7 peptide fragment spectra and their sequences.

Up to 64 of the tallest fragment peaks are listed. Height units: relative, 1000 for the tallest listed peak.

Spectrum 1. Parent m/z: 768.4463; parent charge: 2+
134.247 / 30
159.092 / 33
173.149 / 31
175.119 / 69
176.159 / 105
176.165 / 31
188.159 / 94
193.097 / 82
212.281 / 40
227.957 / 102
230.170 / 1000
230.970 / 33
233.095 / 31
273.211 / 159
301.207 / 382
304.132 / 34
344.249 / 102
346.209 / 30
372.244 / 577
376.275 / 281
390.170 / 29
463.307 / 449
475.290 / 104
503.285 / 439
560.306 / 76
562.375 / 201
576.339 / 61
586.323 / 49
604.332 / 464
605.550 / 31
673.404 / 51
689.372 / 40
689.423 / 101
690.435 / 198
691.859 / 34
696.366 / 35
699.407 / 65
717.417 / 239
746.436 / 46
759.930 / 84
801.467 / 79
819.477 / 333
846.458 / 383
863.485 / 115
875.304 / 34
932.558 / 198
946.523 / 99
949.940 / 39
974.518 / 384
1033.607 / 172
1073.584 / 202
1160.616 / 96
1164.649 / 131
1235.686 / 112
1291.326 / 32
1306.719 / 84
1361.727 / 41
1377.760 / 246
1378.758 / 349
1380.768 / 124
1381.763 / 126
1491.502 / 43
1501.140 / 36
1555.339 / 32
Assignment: (+229.16)-AAMTIEQVSK(+229.16), probability 0.99
Peak labels:
134.247 / 30 = unknown
159.092 / 33 = unknown
173.149 / 31 = unknown
175.119 / 69 = unknown
176.159 / 105 = unknown
176.165 / 31 = unknown
188.159 / 94 = unknown
193.097 / 82 = unknown
212.281 / 40 = unknown
227.957 / 102 = unknown
230.170 / 1000 = whole tag
230.970 / 33 = unknown
233.095 / 31 = internal MT
273.211 / 159 = a1+
301.207 / 382 = b1+
304.132 / 34 = internal AMT
344.249 / 102 = a2+
346.209 / 30 = unknown
372.244 / 577 = b2+
376.275 / 281 = y1+
390.170 / 29 = unknown
463.307 / 449 = y2+
475.290 / 104 = a3+
503.285 / 439 = b3+
560.306 / 76 = unknown
562.375 / 201 = y3+
576.339 / 61 = a4+
586.323 / 49 = b4-H2O+
604.332 / 464 = b4+
605.550 / 31 = unknown
673.404 / 51 = y4-NH3+
689.372 / 40 = unknown
689.423 / 101 = a5+
690.435 / 198 = y4+
691.859 / 34 = unknown
696.366 / 35 = unknown
699.407 / 65 = b5-H2O+
717.417 / 239 = b5+
746.436 / 46 = unknown
759.930 / 84 = precursor-NH3++
801.467 / 79 = y5-H2O+
819.477 / 333 = y5+
846.458 / 383 = b6+
863.485 / 115 = unknown
875.304 / 34 = unknown
932.558 / 198 = y6+
946.523 / 99 = a7+
949.940 / 39 = unknown
974.518 / 384 = b7+
1033.607 / 172 = y7+
1073.584 / 202 = b8+
1160.616 / 96 = b9+
1164.649 / 131 = y8+
1235.686 / 112 = y9+
1291.326 / 32 = unknown
1306.719 / 84 = unknown
1361.727 / 41 = unknown
1377.760 / 246 = unknown
1378.758 / 349 = unknown
1380.768 / 124 = unknown
1381.763 / 126 = unknown
1491.502 / 43 = unknown
1501.140 / 36 = unknown
1555.339 / 32 = unknown

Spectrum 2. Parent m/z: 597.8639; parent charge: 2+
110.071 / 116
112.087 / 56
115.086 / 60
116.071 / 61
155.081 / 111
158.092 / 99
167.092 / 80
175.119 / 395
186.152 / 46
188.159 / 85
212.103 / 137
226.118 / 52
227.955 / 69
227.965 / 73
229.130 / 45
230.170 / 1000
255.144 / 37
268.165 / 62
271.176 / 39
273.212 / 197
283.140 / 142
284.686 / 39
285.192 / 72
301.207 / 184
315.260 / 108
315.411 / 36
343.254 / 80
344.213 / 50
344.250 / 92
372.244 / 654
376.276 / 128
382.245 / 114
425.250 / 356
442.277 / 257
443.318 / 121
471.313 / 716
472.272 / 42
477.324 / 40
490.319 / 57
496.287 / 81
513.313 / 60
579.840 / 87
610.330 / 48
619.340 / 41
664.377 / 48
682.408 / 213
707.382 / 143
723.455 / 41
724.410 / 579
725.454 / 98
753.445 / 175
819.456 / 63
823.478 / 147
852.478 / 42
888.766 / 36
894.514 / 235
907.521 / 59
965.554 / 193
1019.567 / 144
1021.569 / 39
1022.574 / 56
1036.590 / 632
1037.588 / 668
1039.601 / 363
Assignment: (+229.16)-AAVPNAPGLR, probability 0.99
Peak labels:
110.071 / 116 = unknown
112.087 / 56 = immonium R-NH3
115.086 / 60 = unknown
116.071 / 61 = unknown
155.081 / 111 = internal PG
158.092 / 99 = y1-NH3+
167.092 / 80 = unknown
175.119 / 395 = y1+
186.152 / 46 = unknown
188.159 / 85 = unknown
212.103 / 137 = internal PN
226.118 / 52 = internal APG
227.955 / 69 = unknown
227.965 / 73 = unknown
229.130 / 45 = unknown
230.170 / 1000 = whole tag
255.144 / 37 = unknown
268.165 / 62 = internal AVP
271.176 / 39 = y2-NH3+
273.212 / 197 = a1+
283.140 / 142 = internal PNA
284.686 / 39 = unknown
285.192 / 72 = unknown
301.207 / 184 = b1+
315.260 / 108 = unknown
315.411 / 36 = unknown
343.254 / 80 = unknown
344.213 / 50 = unknown
344.250 / 92 = a2+
372.244 / 654 = b2+
376.276 / 128 = unknown
382.245 / 114 = unknown
425.250 / 356 = y4-NH3+
442.277 / 257 = y4+
443.318 / 121 = a3+
471.313 / 716 = b3+
472.272 / 42 = unknown
477.324 / 40 = unknown
490.319 / 57 = unknown
496.287 / 81 = y5-NH3+
513.313 / 60 = y5+
579.840 / 87 = unknown
610.330 / 48 = y6-NH3+
619.340 / 41 = unknown
664.377 / 48 = unknown
682.408 / 213 = b5+
707.382 / 143 = y7-NH3+
723.455 / 41 = unknown
724.410 / 579 = y7+
725.454 / 98 = a6+
753.445 / 175 = b6+
819.456 / 63 = unknown
823.478 / 147 = y8+
852.478 / 42 = unknown
888.766 / 36 = unknown
894.514 / 235 = y9+
907.521 / 59 = b8+
965.554 / 193 = unknown
1019.567 / 144 = unknown
1021.569 / 39 = unknown
1022.574 / 56 = unknown
1036.590 / 632 = unknown
1037.588 / 668 = unknown
1039.601 / 363 = unknown

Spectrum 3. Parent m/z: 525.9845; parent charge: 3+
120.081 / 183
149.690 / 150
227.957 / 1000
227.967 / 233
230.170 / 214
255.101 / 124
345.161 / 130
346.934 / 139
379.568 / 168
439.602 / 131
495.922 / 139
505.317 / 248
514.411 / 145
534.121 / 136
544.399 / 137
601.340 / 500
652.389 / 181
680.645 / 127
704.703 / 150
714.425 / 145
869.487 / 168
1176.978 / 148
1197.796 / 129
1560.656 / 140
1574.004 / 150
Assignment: (+229.16)-LEEIPLFEK(+229.16), probability 0.99
Peak labels:
120.081 / 183 = immonium F
149.690 / 150 = unknown
227.957 / 1000 = unknown
227.967 / 233 = unknown
230.170 / 214 = whole tag
255.101 / 124 = unknown
345.161 / 130 = unknown
346.934 / 139 = unknown
379.568 / 168 = unknown
439.602 / 131 = unknown
495.922 / 139 = unknown
505.317 / 248 = y2+
514.411 / 145 = unknown
534.121 / 136 = unknown
544.399 / 137 = unknown
601.340 / 500 = b3+
652.389 / 181 = y3+
680.645 / 127 = unknown
704.703 / 150 = unknown
714.425 / 145 = b4+
869.487 / 168 = unknown
1176.978 / 148 = unknown
1197.796 / 129 = unknown
1560.656 / 140 = unknown
1574.004 / 150 = unknown

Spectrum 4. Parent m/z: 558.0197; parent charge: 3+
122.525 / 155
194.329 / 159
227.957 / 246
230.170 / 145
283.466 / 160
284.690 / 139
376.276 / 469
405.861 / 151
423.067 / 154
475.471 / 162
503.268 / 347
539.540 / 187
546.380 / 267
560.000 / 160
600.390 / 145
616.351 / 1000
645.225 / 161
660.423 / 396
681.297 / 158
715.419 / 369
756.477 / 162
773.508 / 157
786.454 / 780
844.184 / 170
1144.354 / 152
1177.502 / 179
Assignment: (+229.16)-SGELVAILNGLK(+229.16), probability 0.99
Peak labels:
122.525 / 155 = unknown
194.329 / 159 = unknown
227.957 / 246 = unknown
230.170 / 145 = whole tag
283.466 / 160 = unknown
284.690 / 139 = unknown
376.276 / 469 = y1+
405.861 / 151 = unknown
423.067 / 154 = unknown
475.471 / 162 = unknown
503.268 / 347 = b3+
539.540 / 187 = unknown
546.380 / 267 = y3+
560.000 / 160 = unknown
600.390 / 145 = unknown
616.351 / 1000 = b4+
645.225 / 161 = unknown
660.423 / 396 = y4+
681.297 / 158 = unknown
715.419 / 369 = b5+
756.477 / 162 = y5-NH3+
773.508 / 157 = y5+
786.454 / 780 = b6+
844.184 / 170 = unknown
1144.354 / 152 = unknown
1177.502 / 179 = unknown

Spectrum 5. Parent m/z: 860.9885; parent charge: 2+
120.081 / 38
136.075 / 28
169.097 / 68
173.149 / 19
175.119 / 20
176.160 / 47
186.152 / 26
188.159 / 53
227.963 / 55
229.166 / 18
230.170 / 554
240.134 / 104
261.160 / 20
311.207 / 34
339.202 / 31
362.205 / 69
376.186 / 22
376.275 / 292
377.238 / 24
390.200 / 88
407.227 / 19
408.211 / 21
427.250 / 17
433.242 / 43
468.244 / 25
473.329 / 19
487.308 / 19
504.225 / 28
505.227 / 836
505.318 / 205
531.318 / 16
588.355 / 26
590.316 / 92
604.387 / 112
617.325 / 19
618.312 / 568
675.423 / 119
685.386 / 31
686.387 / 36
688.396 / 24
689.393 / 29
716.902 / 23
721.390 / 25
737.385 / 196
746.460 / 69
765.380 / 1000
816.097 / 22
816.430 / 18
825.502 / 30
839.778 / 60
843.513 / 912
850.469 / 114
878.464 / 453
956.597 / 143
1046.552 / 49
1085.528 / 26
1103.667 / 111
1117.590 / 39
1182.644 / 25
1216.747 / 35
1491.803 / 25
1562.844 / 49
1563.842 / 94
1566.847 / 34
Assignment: (+229.16)-C(+57.02)DIFIPAAVEK(+229.16), probability 0.99
Peak labels:
120.081 / 38 = immonium F
136.075 / 28 = unknown
169.097 / 68 = internal PA
173.149 / 19 = unknown
175.119 / 20 = unknown
176.160 / 47 = unknown
186.152 / 26 = unknown
188.159 / 53 = unknown
227.963 / 55 = unknown
229.166 / 18 = unknown
230.170 / 554 = whole tag
240.134 / 104 = internal PAA
261.160 / 20 = internal IF
311.207 / 34 = unknown
339.202 / 31 = internal PAAV
362.205 / 69 = a1+
376.186 / 22 = internal DIF
376.275 / 292 = y1+
377.238 / 24 = unknown
390.200 / 88 = b1+
407.227 / 19 = unknown
408.211 / 21 = unknown
427.250 / 17 = unknown
433.242 / 43 = unknown
468.244 / 25 = internal PAAVE
473.329 / 19 = unknown
487.308 / 19 = y2-H2O+
504.225 / 28 = unknown
505.227 / 836 = b2+
505.318 / 205 = y2+
531.318 / 16 = unknown
588.355 / 26 = unknown
590.316 / 92 = a3+
604.387 / 112 = y3+
617.325 / 19 = unknown
618.312 / 568 = b3+
675.423 / 119 = y4+
685.386 / 31 = unknown
686.387 / 36 = unknown
688.396 / 24 = unknown
689.393 / 29 = unknown
716.902 / 23 = unknown
721.390 / 25 = unknown
737.385 / 196 = a4+
746.460 / 69 = y5+
765.380 / 1000 = b4+
816.097 / 22 = unknown
816.430 / 18 = unknown
825.502 / 30 = y6-H2O+
839.778 / 60 = unknown
843.513 / 912 = y6+
850.469 / 114 = a5+
878.464 / 453 = b5+
956.597 / 143 = y7+
1046.552 / 49 = b7+
1085.528 / 26 = unknown
1103.667 / 111 = y8+
1117.590 / 39 = b8+
1182.644 / 25 = unknown
1216.747 / 35 = y9+
1491.803 / 25 = unknown
1562.844 / 49 = unknown
1563.842 / 94 = unknown
1566.847 / 34 = unknown

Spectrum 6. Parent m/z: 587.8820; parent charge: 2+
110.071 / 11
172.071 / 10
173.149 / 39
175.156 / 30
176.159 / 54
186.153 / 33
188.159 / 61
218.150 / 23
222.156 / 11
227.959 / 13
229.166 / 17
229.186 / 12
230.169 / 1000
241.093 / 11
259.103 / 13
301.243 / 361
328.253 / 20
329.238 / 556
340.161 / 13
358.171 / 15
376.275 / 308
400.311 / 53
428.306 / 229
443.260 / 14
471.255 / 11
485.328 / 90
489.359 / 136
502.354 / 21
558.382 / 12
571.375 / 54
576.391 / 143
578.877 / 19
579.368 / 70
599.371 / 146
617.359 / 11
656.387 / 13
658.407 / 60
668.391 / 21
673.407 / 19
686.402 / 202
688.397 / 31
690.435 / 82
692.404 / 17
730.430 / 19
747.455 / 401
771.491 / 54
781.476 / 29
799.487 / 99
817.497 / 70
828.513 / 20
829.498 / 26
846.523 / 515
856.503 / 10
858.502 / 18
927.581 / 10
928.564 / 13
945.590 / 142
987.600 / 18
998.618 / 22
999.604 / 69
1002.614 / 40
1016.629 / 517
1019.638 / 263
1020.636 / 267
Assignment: (+229.16)-VVGNSLK(+229.16), probability 0.99
Peak labels:
110.071 / 11 = unknown
172.071 / 10 = internal GN
173.149 / 39 = unknown
175.156 / 30 = unknown
176.159 / 54 = unknown
186.153 / 33 = unknown
188.159 / 61 = unknown
218.150 / 23 = unknown
222.156 / 11 = unknown
227.959 / 13 = unknown
229.166 / 17 = unknown
229.186 / 12 = unknown
230.169 / 1000 = whole tag
241.093 / 11 = internal GNS-H2O
259.103 / 13 = internal GNS
301.243 / 361 = a1+
328.253 / 20 = unknown
329.238 / 556 = b1+
340.161 / 13 = unknown
358.171 / 15 = internal VGNS
376.275 / 308 = y1+
400.311 / 53 = a2+
428.306 / 229 = b2+
443.260 / 14 = unknown
471.255 / 11 = unknown
485.328 / 90 = b3+
489.359 / 136 = y2+
502.354 / 21 = unknown
558.382 / 12 = y3-H2O+
571.375 / 54 = a4+
576.391 / 143 = y3+
578.877 / 19 = precursor-H2O++
579.368 / 70 = precursor-NH3++
599.371 / 146 = b4+
617.359 / 11 = unknown
656.387 / 13 = unknown
658.407 / 60 = a5+
668.391 / 21 = b5-H2O+
673.407 / 19 = y4-NH3+
686.402 / 202 = b5+
688.397 / 31 = unknown
690.435 / 82 = y4+
692.404 / 17 = unknown
730.430 / 19 = y5-NH3+
747.455 / 401 = y5+
771.491 / 54 = a6+
781.476 / 29 = b6-H2O+
799.487 / 99 = b6+
817.497 / 70 = unknown
828.513 / 20 = y6-H2O+
829.498 / 26 = y6-NH3+
846.523 / 515 = y6+
856.503 / 10 = unknown
858.502 / 18 = unknown
927.581 / 10 = unknown
928.564 / 13 = unknown
945.590 / 142 = unknown
987.600 / 18 = unknown
998.618 / 22 = unknown
999.604 / 69 = unknown
1002.614 / 40 = unknown
1016.629 / 517 = unknown
1019.638 / 263 = unknown
1020.636 / 267 = unknown

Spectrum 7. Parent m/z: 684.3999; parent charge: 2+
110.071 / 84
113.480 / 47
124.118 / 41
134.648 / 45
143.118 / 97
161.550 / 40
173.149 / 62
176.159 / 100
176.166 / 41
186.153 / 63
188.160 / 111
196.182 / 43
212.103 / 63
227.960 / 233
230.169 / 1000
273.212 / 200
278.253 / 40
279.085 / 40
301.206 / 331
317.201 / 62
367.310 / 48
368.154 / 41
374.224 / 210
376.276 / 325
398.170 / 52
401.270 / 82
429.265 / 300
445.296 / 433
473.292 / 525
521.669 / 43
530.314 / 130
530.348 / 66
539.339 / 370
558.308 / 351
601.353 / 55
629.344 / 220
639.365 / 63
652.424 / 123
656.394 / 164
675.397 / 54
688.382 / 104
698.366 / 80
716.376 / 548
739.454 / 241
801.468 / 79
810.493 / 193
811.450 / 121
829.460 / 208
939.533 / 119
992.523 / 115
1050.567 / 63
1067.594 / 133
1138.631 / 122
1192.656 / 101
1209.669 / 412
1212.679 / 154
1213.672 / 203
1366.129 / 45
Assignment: (+229.16)-AQEASIYK(+229.16), probability 0.99
Peak labels:
110.071 / 84 = unknown
113.480 / 47 = unknown
124.118 / 41 = unknown
134.648 / 45 = unknown
143.118 / 97 = unknown
161.550 / 40 = unknown
173.149 / 62 = unknown
176.159 / 100 = unknown
176.166 / 41 = unknown
186.153 / 63 = unknown
188.160 / 111 = unknown
196.182 / 43 = unknown
212.103 / 63 = unknown
227.960 / 233 = unknown
230.169 / 1000 = whole tag
273.212 / 200 = a1+
278.253 / 40 = unknown
279.085 / 40 = unknown
301.206 / 331 = b1+
317.201 / 62 = unknown
367.310 / 48 = unknown
368.154 / 41 = unknown
374.224 / 210 = unknown
376.276 / 325 = y1+
398.170 / 52 = unknown
401.270 / 82 = a2+
429.265 / 300 = b2+
445.296 / 433 = unknown
473.292 / 525 = unknown
521.669 / 43 = unknown
530.314 / 130 = a3+
530.348 / 66 = unknown
539.339 / 370 = y2+
558.308 / 351 = b3+
601.353 / 55 = a4+
629.344 / 220 = b4+
639.365 / 63 = unknown
652.424 / 123 = y3+
656.394 / 164 = unknown
675.397 / 54 = precursor-H2O++
688.382 / 104 = a5+
698.366 / 80 = b5-H2O+
716.376 / 548 = b5+
739.454 / 241 = y4+
801.468 / 79 = a6+
810.493 / 193 = y5+
811.450 / 121 = b6-H2O+
829.460 / 208 = b6+
939.533 / 119 = y6+
992.523 / 115 = b7+
1050.567 / 63 = y7-NH3+
1067.594 / 133 = y7+
1138.631 / 122 = unknown
1192.656 / 101 = unknown
1209.669 / 412 = unknown
1212.679 / 154 = unknown
1213.672 / 203 = unknown
1366.129 / 45 = unknown

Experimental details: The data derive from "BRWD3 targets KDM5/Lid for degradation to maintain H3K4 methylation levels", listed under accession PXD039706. The sample originates from Drosophila melanogaster. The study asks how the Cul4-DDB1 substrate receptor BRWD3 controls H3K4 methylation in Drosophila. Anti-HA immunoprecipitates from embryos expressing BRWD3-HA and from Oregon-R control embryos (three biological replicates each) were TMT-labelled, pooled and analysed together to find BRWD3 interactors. Sample details: material: embryos; time: 18-24 h after egg laying; extract: anti-HA immunoprecipitation; mixed conditions: BRWD3-HA IP and Oregon-R control IP, 3 replicates each. Proteins were digested with trypsin. Run on Orbitrap Fusion, fragmented with HCD.